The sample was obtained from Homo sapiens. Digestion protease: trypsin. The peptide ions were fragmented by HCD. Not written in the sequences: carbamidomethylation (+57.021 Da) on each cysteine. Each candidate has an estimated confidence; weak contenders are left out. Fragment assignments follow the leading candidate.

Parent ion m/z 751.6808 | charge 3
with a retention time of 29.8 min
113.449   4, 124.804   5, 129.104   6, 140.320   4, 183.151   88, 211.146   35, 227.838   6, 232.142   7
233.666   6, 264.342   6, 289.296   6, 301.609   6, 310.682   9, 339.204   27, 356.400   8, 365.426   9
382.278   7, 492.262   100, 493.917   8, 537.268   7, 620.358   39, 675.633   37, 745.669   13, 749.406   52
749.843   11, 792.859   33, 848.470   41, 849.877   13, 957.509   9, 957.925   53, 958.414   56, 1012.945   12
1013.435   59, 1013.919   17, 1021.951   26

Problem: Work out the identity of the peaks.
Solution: 492.26 -> y(4), 183.15 -> a(2), 1013.44 -> y(18)-NH3++, 958.41 -> b(9), 957.93 -> y(17)++, 749.41 -> y(6), 848.47 -> y(7), 620.36 -> y(5), 211.15 -> b(2), 792.86 -> y(14)++, 339.20 -> b(3), 1021.95 -> y(18)++, 745.67 -> prec-H2O+++, 849.88 -> y(15)++, 1012.95 -> y(18)-H2O++, 310.68 -> y(5)++, 537.27 -> b(5)-H2O, 232.14 -> y(2)

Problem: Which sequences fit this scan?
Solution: PIQSENSDSDSNMVEKPYGR, confident

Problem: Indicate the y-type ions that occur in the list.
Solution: y2, y4, y5, y6, y7, y14, y15, y17 and y18.